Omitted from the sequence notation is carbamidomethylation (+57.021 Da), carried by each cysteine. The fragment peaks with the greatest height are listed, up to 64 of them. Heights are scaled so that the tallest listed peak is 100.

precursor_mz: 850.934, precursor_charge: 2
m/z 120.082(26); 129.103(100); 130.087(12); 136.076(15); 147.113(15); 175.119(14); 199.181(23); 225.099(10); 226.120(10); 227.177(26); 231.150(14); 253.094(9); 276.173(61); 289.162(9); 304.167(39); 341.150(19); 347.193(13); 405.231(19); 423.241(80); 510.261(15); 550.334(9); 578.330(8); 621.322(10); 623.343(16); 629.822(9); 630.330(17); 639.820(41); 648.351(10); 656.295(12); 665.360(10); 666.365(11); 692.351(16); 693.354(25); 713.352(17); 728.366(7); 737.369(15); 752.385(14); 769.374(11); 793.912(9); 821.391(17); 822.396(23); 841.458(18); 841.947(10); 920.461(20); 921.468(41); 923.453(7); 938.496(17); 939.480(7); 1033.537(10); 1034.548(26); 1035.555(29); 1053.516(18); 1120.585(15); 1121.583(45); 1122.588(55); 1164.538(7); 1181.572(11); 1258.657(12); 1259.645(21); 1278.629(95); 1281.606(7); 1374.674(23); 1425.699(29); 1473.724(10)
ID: FKFPQDSVELYAEK
How sure: high, 99%
Other contenders: none in contention
Mods: none
Chemical formula: C80H117N17O24
Calculated monoisotopic mass: 1699.8457 Da
Measured neutral mass: 1699.853 Da
Order not fixed by the main ion series: F1-K2, S7-V8
Fragment annotation: 120.082: Imm-F | 129.103: y1-H2O+ | 130.087: y1-NH3+ | 136.076: Imm-Y | 147.113: y1+ | 226.120: int. PQ | 276.173: b2+ | 341.150: int. PQD | 347.193: y3+ | 405.231: b3-H2O+ | 423.241: b3+ | 510.261: y4+ | 623.343: y5+ | 630.330: b5-H2O+ | 639.820: y11++ | 648.351: b5+ | 656.295: int. PQDSVE | 713.352: b12++ | 752.385: y6+ | 769.374: b13-NH3++ | 920.461: y8-H2O+ | 921.468: y8-NH3+ | 938.496: y8+ | 1053.516: y9+ | 1164.538: y10-NH3+ | 1181.572: y10+ | 1278.629: y11+ | 1425.699: b12+

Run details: Species: Arabidopsis thaliana. Digestion protease: trypsin. The measurements were made on Q Exactive.